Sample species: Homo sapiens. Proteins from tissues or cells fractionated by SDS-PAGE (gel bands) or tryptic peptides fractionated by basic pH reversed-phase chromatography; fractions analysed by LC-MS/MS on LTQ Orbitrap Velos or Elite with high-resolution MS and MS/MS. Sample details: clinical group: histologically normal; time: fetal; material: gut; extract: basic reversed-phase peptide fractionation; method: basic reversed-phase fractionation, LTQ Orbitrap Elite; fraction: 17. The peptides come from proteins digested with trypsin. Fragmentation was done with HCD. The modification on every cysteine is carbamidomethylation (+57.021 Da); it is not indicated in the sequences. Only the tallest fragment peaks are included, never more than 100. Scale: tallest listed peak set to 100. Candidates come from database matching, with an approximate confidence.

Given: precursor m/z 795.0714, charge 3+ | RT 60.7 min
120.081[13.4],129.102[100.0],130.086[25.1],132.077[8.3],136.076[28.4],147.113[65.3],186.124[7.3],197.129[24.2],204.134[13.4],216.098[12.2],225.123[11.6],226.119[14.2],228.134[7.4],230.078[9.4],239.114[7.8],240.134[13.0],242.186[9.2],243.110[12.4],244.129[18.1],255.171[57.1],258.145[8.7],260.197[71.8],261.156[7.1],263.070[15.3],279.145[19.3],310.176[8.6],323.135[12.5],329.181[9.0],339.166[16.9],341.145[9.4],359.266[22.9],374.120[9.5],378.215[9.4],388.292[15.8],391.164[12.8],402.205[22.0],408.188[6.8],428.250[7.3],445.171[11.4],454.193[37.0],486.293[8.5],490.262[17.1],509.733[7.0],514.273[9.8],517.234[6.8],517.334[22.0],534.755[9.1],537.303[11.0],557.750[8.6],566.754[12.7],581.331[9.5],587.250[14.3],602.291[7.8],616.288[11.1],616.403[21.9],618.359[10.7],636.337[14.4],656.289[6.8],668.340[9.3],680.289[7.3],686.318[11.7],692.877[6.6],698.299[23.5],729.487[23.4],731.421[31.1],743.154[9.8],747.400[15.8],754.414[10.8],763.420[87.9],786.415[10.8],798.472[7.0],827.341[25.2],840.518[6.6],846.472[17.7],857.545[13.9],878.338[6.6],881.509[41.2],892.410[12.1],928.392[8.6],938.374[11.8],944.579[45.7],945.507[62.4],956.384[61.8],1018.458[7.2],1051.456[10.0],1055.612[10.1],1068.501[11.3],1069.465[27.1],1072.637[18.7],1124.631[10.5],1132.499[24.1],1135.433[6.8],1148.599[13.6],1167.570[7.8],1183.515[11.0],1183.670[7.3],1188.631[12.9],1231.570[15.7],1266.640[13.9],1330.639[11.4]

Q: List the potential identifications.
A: {"[-17.0265]-QLDDKDEEINQQSQLVEKLK": 0.99}

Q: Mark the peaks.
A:
mz,ion
129.10,y1-18
130.09,y1-17
147.11,y1
197.13,a2
225.12,b2
242.19,y2-18
260.20,y2
329.18,int. SQL
374.12,int. DEE
388.29,y3
428.25,int. SQLV
517.33,y4
616.40,y5
656.29,b11^2
680.29,b6-18
698.30,b6
729.49,y6
827.34,b7
840.52,y7-17
857.55,y7
928.39,a8
938.37,b8-18
944.58,y8
956.38,b8
1051.46,b9-18
1055.61,y9-17
1069.47,b9
1072.64,y9
1183.52,b10
1183.67,y10-17

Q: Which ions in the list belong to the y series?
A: y1, y2, y3, y4, y5, y6, y7, y8 and y9.

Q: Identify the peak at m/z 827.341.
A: mz=827.341; ion=b7; description=the first 7 residues (QLDDKDE), charge 1+

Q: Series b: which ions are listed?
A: b2, b6, b7, b8, b9, b10 and b11.